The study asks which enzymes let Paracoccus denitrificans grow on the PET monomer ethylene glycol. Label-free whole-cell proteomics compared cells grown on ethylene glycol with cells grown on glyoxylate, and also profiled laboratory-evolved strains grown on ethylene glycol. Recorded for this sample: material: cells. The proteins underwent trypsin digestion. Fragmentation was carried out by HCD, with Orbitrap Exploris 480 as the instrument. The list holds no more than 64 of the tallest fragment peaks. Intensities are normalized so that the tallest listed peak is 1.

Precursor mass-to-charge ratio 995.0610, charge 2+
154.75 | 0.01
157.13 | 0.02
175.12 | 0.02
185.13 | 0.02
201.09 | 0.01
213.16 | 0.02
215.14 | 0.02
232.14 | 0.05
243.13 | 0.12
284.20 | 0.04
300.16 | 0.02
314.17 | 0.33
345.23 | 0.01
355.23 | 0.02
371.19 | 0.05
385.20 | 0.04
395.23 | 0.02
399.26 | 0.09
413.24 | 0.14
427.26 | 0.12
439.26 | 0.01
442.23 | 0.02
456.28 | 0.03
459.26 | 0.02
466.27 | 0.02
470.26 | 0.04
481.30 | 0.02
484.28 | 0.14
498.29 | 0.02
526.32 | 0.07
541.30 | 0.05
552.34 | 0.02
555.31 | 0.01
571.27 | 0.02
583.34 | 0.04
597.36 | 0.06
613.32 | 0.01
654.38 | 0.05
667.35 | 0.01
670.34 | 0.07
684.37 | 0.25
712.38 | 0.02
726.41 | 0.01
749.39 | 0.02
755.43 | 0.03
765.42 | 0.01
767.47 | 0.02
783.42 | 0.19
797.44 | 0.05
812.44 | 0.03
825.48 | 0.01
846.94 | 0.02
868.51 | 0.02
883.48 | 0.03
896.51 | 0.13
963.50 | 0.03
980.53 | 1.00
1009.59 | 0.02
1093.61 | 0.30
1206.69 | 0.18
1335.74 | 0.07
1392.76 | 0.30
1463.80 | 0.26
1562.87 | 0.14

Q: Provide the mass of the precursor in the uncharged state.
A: 1988.107 Da, the result of (m/z minus 1.00728) times 2.

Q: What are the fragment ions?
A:
175.12,y1+
232.14,y2+
345.23,y3+
459.26,y4+
684.37,y6+
812.44,y7+
883.48,y8+
980.53,y9+
1093.61,y10+
1206.69,y11+
1335.74,y12+
1392.76,y13+
1463.80,y14+
1562.87,y15+
243.13,b2+
314.17,b3+
427.26,b4+
526.32,b5+
597.36,b6+
654.38,b7+
783.42,b8+
896.51,b9+
1009.59,b10+
667.35,y6-NH3+
963.50,y9-NH3+
765.42,b8-H2O+
215.14,a2+
399.26,a4+
755.43,a8+
868.51,a9+
157.13,int(AI-CO)
185.13,int(AI)
201.09,int(EA)
213.16,int(IV)
284.20,int(AIV)
300.16,int(GEI)
355.23,int(AIVA)
371.19,int(AGEI)
413.24,int(EAIV)

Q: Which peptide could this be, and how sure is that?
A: IEAIVAGEIIPAQPQNIGR
Chance of being right: 0.99

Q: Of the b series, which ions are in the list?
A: b2, b3, b4, b5, b6, b7, b8, b9 and b10.

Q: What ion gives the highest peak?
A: It is y9+ at m/z 980.53: the last 9 residues (PAQPQNIGR), charge 1+.